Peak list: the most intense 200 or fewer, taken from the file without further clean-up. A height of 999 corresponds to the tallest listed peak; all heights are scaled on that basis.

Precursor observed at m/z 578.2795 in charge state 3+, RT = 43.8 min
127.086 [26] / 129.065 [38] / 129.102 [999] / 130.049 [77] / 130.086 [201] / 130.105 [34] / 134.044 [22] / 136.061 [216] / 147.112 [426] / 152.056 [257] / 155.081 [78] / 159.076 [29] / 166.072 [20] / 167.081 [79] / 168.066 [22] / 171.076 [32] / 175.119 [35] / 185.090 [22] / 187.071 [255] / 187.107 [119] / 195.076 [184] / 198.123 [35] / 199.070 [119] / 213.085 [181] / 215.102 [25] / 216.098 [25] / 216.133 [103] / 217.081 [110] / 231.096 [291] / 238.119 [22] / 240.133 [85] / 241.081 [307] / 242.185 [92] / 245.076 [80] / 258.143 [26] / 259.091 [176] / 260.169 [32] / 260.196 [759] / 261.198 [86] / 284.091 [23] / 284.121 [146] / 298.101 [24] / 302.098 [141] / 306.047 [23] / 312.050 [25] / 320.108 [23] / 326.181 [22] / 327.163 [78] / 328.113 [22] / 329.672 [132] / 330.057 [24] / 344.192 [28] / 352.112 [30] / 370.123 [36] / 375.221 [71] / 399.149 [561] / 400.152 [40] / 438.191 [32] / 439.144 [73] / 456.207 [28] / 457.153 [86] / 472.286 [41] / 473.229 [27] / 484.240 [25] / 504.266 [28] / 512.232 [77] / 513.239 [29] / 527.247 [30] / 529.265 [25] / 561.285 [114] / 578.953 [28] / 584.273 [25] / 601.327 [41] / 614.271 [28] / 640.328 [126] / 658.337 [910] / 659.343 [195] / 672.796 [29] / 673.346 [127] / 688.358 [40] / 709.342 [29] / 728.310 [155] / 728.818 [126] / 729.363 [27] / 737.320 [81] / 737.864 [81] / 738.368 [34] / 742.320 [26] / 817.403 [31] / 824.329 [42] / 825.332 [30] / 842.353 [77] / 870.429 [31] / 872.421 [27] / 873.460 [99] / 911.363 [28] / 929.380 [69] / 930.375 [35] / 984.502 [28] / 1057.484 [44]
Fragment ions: 127.086 int. PG-CO | 129.102 y1-H2O | 130.086 y1-NH3 | 130.105 y1-H2O iso1 | 147.112 y1 | 155.081 int. PG | 159.076 int. GE-CO | 187.071 int. GE | 198.123 int. SK-H2O | 199.070 int. ES-H2O | 216.098 int. QS | 216.133 int. SK | 217.081 int. ES | 231.096 a2 | 240.133 int. EK-H2O | 241.081 b2-H2O | 242.185 y2-H2O | 245.076 int. ED | 258.143 int. EK | 259.091 b2 | 260.196 y2 | 261.198 y2 iso1 | 284.121 int. PGE | 302.098 int. GED | 326.181 int. KQS-H2O | 329.672 y6(2+) | 344.192 int. KQS | 370.123 b3-H2O | 375.221 y3 | 399.149 int. PGED | 400.152 int. PGED iso1 | 457.153 b4-H2O | 472.286 int. KQSK | 473.229 int. SEKQ | 504.266 y4 | 512.232 int. PGEDL | 513.239 int. PGEDL iso1 | 561.285 y5 | 640.328 y6-H2O | 658.337 y6 | 659.343 y6 iso1 | 673.346 y12(2+) | 728.310 b13-H2O(2+) | 728.818 b13-H2O(2+) iso1 | 729.363 y13-NH3(2+) | 737.320 b13(2+) | 737.864 y13(2+) | 738.368 y13(2+) iso1 | 842.353 b7-H2O | 873.460 y8 | 929.380 b8-H2O | 930.375 b8-H2O iso1 | 984.502 y9-NH3 | 1057.484 b9-H2O
ID: EEESEKQSKPGEDLK (confidence 99%)
Mods: none
Molecular formula: C71H117N19O31
Precursor error: +0.2 ppm
Bonds covered: 9 of 14
Precursor neutral mass: 1731.817 Da
Order not shown by the fragments: S4-Q7, S8-K9

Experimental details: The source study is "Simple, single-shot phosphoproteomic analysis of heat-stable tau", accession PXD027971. Organisms in this study: Macaca mulatta and Rattus norvegicus. The peptides come from proteins digested with trypsin. Instrument: Q Exactive.